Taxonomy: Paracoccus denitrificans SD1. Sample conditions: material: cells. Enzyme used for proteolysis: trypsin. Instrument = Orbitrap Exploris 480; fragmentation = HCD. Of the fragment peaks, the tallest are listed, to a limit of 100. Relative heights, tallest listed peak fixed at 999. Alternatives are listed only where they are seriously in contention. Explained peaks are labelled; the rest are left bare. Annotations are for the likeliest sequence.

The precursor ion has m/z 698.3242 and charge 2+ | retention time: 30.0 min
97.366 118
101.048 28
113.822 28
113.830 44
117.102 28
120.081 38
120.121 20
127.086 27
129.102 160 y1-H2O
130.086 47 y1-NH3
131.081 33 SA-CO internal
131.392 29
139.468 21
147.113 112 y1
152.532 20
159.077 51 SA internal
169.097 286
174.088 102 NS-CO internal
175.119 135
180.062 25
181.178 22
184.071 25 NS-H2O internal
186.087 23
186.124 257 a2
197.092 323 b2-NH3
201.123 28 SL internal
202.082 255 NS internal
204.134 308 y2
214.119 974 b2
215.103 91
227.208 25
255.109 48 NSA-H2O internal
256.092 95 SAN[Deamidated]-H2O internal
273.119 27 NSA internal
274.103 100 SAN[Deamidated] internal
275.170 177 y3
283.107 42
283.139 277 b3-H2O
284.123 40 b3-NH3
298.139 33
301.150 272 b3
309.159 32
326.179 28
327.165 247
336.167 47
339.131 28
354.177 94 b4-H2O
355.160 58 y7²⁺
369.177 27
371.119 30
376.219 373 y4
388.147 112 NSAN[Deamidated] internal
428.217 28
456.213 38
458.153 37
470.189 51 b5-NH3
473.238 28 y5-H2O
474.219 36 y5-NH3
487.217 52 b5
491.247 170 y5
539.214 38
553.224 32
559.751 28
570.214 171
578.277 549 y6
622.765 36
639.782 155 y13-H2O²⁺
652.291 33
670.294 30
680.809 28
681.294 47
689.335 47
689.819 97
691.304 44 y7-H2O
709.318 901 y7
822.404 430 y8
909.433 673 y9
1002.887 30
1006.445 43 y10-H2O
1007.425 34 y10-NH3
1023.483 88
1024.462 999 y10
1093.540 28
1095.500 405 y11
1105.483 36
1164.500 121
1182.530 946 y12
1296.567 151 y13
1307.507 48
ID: VNSAN[Deamidated]SLMSDTAGK
Certainty: 99%
Mass error: -0.7 ppm | Share of listed intensity explained: 80% | Bonds covered: 13 of 13 | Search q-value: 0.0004 | Source protein: fructose-bisphosphate aldolase (Pden_1920, A1B3C0) | Location: 105-118 | Taxon: Paracoccus denitrificans | Observed mass: 1394.634 Da | Stretches of unproven order: none